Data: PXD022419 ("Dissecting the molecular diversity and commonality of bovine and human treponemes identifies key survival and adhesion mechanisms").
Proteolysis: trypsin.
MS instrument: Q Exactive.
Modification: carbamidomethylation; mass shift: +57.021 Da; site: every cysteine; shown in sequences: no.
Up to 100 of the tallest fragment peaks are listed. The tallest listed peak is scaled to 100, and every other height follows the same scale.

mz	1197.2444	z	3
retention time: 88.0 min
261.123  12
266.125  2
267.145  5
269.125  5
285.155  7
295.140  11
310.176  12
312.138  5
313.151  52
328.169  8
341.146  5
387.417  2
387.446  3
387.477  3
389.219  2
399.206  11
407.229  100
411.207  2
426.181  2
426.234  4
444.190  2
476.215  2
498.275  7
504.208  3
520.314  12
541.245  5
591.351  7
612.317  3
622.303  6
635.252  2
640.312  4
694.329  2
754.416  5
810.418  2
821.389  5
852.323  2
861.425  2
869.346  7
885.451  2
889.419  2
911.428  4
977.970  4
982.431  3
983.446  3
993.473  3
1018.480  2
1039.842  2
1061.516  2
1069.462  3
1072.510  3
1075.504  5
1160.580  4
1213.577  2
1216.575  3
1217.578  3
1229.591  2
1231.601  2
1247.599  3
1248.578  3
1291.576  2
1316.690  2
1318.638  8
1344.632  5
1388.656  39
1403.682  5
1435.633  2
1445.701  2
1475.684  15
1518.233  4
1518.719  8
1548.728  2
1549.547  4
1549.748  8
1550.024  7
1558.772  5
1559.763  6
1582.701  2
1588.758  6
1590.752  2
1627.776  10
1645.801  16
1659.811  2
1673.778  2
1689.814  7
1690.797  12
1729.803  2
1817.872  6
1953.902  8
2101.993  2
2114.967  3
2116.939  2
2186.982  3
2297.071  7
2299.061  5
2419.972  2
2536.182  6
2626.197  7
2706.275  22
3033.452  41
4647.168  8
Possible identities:
1) LMPNTPMVAVFDTAFHQTLSPENYMYAIPYK: 0.99
Theoretical neutral mass: 3588.7132 Da | Precursor mass error: -0.5 ppm | Bonds covered: 16 of 30 | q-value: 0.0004 | Source protein: Acetate kinase (ackA, A0A0B7H073) | Measured neutral mass: 3588.711 Da | Residues the ladder does not order: L1-T5, P6-V8, A9-V10, F11-A14, P21-Y24, Y30-K31
Fragment annotation: internal-PY at 261.123; internal-HQ at 266.125; internal-PNT-H2O at 295.140; y2 at 310.176; internal-PNT at 313.151; internal-PMV at 328.169; internal-PEN at 341.146; y3-H2O at 389.219; internal-PMVA at 399.206; y3 at 407.229; internal-MPNT at 444.190; internal-PMVAV at 498.275; internal-PENY at 504.208; y4 at 520.314; internal-PNTPM at 541.245; y5 at 591.351; internal-PENYM at 635.252; internal-PNTPMV at 640.312; y6 at 754.416; y7 at 885.451; y16++ at 977.970; b24-NH3++ at 1344.632; y11 at 1388.656; y12 at 1475.684; y13 at 1588.758; y14 at 1689.814; y30-H2O++ at 1729.803; y15 at 1817.872; y17 at 2101.993; y21 at 2536.182; y23 at 2706.275; y26 at 3033.452